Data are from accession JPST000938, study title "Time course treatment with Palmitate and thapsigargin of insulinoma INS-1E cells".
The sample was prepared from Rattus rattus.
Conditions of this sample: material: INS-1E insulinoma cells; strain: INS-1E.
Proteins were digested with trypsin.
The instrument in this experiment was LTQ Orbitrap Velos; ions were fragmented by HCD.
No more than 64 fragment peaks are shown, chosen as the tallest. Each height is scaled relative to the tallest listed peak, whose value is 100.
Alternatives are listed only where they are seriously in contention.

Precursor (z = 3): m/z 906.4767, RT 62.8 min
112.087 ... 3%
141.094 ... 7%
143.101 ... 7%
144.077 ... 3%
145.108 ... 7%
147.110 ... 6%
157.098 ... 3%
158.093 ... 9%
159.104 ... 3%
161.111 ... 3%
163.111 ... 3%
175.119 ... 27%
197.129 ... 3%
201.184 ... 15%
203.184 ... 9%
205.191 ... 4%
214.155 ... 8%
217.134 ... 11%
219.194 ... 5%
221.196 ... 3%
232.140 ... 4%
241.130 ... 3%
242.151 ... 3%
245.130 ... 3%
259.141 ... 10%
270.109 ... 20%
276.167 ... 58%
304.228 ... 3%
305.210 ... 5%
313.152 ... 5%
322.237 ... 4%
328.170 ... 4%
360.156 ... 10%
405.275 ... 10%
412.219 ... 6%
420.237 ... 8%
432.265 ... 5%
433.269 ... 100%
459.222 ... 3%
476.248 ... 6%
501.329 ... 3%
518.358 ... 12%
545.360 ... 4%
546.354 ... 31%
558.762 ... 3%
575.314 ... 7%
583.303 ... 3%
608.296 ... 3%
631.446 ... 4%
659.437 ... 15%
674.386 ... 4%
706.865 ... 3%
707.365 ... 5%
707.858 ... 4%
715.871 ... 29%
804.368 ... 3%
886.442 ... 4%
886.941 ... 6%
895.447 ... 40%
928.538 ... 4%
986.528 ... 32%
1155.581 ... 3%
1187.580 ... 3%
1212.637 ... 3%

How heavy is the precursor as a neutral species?
The calculation (m/z − 1.00728) × 3 returns 2716.408 Da.

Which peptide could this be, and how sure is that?
(itraq8)-QILPGDPFDNSSRPSQVVAETR (prob. 0.99)

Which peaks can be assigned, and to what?
112.087 imm(R-NH3), 158.093 y1-NH3, 175.119 y1, 217.134 int(PF-CO), 245.130 int(PF), 259.141 y2-NH3, 270.109 int(PGD), 276.167 y2, 305.210 intact tag, 313.152 int(PSQ), 360.156 int(DPF), 405.275 a1, 412.219 int(PSQV), 433.269 b1, 459.222 y4-NH3, 476.248 y4, 518.358 a2, 546.354 b2, 575.314 y5, 631.446 a3, 659.437 b3, 674.386 y6, 706.865 y13-H2O++, 707.365 y13-NH3++, 707.858 y13-NH3++ isotope, 715.871 y13++, 886.442 y16-H2O++, 886.941 y16-NH3++, 895.447 y16++, 928.538 b6, 986.528 y9, 1212.637 y11-NH3

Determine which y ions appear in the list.
y1, y2, y4, y5, y6, y9, y13 and y16.

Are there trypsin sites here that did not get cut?
None were missed.

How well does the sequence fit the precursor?
Computed m/z 906.4768, giving -0.2 ppm error.

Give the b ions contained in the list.
b1, b2, b3 and b6.